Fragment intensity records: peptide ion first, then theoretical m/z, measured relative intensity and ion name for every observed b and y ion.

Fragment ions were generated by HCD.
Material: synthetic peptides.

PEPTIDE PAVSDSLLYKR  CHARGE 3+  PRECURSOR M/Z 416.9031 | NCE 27
169.097 (44) = b2
175.119 (21) = y1
233.642 (6) = y3++
268.166 (13) = b3
290.184 (24) = y4++
303.214 (21) = y2
346.726 (5) = y5++
355.198 (5) = b4
390.242 (30) = y6++
447.756 (13) = y7++
466.277 (100) = y3
470.225 (16) = b5
491.272 (71) = y8++
540.806 (73) = y9++
557.257 (26) = b6
576.325 (70) = y10++
579.361 (95) = y4
670.341 (10) = b7
692.445 (13) = y5
779.477 (20) = y6
894.504 (17) = y7
981.536 (60) = y8

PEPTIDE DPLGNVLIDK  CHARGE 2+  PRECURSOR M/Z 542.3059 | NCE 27
147.113 (6) = y1
213.087 (30) = b2
262.140 (18) = y2
326.171 (22) = b3
375.224 (12) = y3
383.193 (7) = b4
436.266 (8) = y8++
484.792 (40) = y9++
488.308 (11) = y4
497.235 (3) = b5
587.376 (6) = y5
596.304 (6) = b6
701.419 (14) = y6
709.388 (7) = b7
758.441 (100) = y7
822.472 (4) = b8
871.525 (34) = y8
937.499 (1) = b9

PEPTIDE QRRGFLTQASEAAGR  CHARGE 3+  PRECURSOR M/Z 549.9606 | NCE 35
175.119 (44) = y1
221.138 (11) = b3++
232.140 (11) = y2
249.648 (5) = b4++
285.167 (4) = b2
295.648 (5) = y6++
303.178 (20) = y3
323.183 (7) = b5++
374.215 (75) = y4
379.725 (9) = b6++
395.196 (2) = y8++
430.248 (16) = b7++
494.278 (25) = b8++
498.290 (2) = b4
503.257 (36) = y5
529.796 (16) = b9++
573.312 (13) = b10++
590.289 (100) = y6
637.834 (73) = b11++
661.326 (85) = y7
673.352 (35) = b12++
682.357 (7) = y13++
708.871 (18) = b13++
737.381 (25) = b14++
789.385 (27) = y8
890.433 (18) = y9
1150.585 (4) = y11
1207.607 (4) = y12

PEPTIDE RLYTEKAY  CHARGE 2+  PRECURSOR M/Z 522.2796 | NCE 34
182.081 (45) = y1
253.118 (26) = y2
270.192 (4) = b2
381.213 (7) = y3
396.224 (3) = b6++
431.743 (75) = b7++
433.256 (13) = b3
534.303 (22) = b4
663.346 (100) = b5
791.441 (62) = b6
862.478 (8) = b7